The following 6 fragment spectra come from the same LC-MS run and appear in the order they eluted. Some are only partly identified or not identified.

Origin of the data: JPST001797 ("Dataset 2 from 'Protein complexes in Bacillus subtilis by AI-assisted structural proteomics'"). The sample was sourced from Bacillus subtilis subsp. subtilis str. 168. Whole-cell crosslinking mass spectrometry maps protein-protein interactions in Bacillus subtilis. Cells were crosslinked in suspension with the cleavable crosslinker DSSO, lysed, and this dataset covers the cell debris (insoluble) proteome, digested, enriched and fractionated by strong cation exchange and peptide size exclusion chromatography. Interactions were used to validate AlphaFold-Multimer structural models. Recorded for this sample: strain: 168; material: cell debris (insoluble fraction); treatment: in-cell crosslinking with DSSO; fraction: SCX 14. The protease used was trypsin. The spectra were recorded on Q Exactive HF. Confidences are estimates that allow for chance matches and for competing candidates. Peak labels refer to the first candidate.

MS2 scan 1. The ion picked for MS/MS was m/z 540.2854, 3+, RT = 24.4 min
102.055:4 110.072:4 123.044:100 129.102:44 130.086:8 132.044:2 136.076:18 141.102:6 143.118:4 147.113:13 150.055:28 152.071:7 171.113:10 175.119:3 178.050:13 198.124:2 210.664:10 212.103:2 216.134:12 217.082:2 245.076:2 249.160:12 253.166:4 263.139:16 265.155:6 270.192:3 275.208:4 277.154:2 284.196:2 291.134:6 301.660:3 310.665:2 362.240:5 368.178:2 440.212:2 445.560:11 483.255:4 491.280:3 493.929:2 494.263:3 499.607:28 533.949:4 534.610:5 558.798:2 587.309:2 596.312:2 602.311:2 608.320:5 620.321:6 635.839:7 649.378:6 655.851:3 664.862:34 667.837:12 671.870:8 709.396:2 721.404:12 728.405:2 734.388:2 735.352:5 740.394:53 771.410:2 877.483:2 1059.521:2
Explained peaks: -
What it could be: no peptide assigned

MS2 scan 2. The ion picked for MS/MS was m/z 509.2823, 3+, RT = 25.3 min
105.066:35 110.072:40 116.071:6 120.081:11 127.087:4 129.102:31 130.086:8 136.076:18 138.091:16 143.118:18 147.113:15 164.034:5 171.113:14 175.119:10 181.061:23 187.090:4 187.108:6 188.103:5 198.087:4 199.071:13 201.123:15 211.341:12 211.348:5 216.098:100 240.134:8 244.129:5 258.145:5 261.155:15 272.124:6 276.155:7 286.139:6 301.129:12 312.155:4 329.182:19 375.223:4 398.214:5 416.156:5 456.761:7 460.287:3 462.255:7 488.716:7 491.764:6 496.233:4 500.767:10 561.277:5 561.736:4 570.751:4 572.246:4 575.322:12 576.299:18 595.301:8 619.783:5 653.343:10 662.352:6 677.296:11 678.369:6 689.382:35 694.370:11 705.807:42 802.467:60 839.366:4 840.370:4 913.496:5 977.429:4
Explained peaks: -
What it could be: none found

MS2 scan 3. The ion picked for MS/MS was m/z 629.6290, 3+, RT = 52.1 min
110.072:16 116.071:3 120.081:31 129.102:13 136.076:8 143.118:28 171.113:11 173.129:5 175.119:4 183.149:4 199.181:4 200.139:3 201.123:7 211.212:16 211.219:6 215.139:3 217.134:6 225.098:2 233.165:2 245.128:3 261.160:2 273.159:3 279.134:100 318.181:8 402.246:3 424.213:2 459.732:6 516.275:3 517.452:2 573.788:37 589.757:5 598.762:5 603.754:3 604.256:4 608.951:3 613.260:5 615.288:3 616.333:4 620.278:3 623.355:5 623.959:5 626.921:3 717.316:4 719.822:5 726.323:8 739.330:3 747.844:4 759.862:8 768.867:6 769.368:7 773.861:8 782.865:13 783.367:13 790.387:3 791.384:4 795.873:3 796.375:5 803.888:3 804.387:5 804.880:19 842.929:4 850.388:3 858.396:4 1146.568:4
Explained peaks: -
What it could be: none found

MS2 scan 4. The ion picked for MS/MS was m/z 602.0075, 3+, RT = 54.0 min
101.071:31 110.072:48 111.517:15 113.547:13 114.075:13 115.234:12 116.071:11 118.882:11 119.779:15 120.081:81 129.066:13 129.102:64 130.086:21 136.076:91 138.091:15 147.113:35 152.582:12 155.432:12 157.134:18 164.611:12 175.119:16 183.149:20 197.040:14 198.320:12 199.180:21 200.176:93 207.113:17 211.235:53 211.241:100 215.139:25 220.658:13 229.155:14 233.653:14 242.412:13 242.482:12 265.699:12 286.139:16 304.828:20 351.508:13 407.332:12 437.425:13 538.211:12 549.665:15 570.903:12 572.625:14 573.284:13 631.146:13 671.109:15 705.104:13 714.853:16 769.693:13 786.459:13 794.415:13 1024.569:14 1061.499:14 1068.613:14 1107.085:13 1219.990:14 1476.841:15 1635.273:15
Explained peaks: -
What it could be: unknown

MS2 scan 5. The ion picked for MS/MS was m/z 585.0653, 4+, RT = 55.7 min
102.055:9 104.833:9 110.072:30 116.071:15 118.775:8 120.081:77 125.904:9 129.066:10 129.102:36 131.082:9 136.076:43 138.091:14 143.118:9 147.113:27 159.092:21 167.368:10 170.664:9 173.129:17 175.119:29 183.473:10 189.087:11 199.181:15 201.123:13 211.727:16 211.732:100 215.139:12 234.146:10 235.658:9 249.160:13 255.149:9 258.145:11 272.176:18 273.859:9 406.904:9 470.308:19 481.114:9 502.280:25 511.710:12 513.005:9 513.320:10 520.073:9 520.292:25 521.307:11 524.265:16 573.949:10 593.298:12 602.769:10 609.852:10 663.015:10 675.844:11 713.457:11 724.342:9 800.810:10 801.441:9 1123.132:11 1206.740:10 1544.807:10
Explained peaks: -
What it could be: not identified

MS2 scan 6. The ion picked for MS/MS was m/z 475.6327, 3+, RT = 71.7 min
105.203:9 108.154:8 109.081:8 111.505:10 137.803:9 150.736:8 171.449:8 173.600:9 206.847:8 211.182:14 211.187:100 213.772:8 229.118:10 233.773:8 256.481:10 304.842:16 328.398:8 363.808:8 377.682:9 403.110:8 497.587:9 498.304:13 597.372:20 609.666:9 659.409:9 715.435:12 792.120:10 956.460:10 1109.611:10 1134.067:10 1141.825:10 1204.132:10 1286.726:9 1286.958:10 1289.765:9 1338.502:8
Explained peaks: 715.435 [y6], 498.304 [b4], 597.372 [b5]
What it could be:
#1 RVLEVLDLVQLK (confidence 80%)